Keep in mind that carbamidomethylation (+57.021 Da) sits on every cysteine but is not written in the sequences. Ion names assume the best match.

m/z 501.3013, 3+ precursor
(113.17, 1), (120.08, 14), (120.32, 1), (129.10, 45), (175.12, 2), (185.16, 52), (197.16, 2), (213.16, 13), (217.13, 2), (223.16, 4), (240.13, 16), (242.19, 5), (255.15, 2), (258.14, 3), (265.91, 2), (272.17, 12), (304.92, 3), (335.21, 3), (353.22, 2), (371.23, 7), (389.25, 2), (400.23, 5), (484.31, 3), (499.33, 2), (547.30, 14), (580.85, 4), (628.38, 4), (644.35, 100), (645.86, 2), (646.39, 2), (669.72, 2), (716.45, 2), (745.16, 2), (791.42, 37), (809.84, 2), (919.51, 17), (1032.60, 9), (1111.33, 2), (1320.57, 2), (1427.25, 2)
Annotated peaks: 175.12 y_1 +R, 272.17 y_2 +P, 400.23 y_3 +Q, 547.30 y_4 +F, 644.35 y_5 +P, 791.42 y_6 +F, 919.51 y_7 +K, 1032.60 y_8 +L, 580.85 y_9^2+ +K, 213.16 b_2 +VI, 255.15 y_2-NH3, 185.16 a_2, 240.13 EK-H2O internal, 242.19 KL internal, 258.14 EK internal, 353.22 IEK-H2O internal, 371.23 IEK internal, 389.25 LKF internal, 484.31 IEKL internal, 499.33 EKLK internal, 120.08 imm(F)
Assignment: VIEKLKFPFQPR - 0.99
Molecular formula: C73H116N18O16
Explained intensity: 79%
Cleavages seen: 10 of 11
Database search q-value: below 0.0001
Protein: Purine nucleoside phosphorylase (NVIE_017220, A0A060HR46)
Residues whose order the peaks leave open: V1-I2

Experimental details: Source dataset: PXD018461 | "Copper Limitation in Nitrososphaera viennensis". The sample derives from Nitrososphaera viennensis EN76. The study examines how the soil ammonia-oxidizing archaeon Nitrososphaera viennensis responds to copper limitation induced by the chelator TETA. Transcriptomics compared copper-limited and copper-replete cultures. Proteomics covered only two copper-limited cultures harvested on day 13, with no control proteomes. Experimental condition: strain: EN76; material: cells; treatment: copper limitation (TETA chelator); time: 13 days; extract: TRIzol protein extract. The protease used was trypsin. Recorded on Q Exactive Plus. The software merged each recognised isotope cluster into one peak at charge 1.